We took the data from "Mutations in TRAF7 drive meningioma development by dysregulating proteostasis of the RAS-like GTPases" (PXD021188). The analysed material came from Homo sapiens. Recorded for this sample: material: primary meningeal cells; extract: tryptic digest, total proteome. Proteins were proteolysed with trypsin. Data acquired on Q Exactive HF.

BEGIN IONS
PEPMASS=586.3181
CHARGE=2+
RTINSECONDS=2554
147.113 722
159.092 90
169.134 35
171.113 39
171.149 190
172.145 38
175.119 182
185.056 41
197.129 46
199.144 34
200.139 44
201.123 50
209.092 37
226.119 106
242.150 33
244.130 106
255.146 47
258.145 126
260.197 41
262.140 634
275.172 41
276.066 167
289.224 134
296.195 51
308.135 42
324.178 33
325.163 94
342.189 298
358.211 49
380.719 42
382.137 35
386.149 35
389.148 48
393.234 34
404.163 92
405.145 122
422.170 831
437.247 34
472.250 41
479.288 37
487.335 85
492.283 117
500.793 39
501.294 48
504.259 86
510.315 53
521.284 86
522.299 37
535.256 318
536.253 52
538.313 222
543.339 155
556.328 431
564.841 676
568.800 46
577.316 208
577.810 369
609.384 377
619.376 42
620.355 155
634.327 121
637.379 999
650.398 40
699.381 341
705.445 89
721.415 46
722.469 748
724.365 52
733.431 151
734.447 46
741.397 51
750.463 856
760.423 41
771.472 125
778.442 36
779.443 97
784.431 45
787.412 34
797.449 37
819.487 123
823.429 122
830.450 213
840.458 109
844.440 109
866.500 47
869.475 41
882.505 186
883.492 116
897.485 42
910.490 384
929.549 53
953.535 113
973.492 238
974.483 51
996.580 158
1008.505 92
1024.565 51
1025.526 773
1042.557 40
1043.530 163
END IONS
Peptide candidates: {"QGRPVVIC(cam)DK": 0.99}
Molecular formula: C49H86N16O15S | Theoretical neutral mass: 1170.6179 Da | Precursor mass error: +3.2 ppm | Backbone bonds with an ion: 6 of 9 | Protein: Glutamine--fructose-6-phosphate aminotransferase [isomerizing] 1 (GFPT1, Q06210) | Protein positions: 631-640 | Protein's organism: Homo sapiens
Peaks accounted for: [(147.113, "y1+"), (169.134, "int(PV-CO)"), (171.149, "int(VV-CO)"), (197.129, "int(PV)"), (199.144, "int(VV)"), (244.130, "y2-H2O+"), (262.140, "y2+"), (276.066, "int(C(cam)D)"), (296.195, "int(PVV)"), (324.178, "b3-H2O+"), (325.163, "b3-NH3+"), (342.189, "b3+"), (389.148, "int(IC(cam)D)"), (404.163, "y3-H2O+"), (405.145, "y3-NH3+"), (422.170, "y3+"), (504.259, "b9-H2O++"), (510.315, "a5+"), (521.284, "b5-NH3+"), (535.256, "y4+"), (538.313, "b5+"), (577.316, "prec-H2O++"), (577.810, "prec-NH3++"), (609.384, "a6+"), (619.376, "b6-H2O+"), (620.355, "b6-NH3+"), (634.327, "y5+"), (637.379, "b6+"), (722.469, "a7+"), (733.431, "b7-NH3+"), (750.463, "b7+"), (830.450, "y7+"), (910.490, "b8+"), (1008.505, "b9-NH3+"), (1025.526, "b9+")]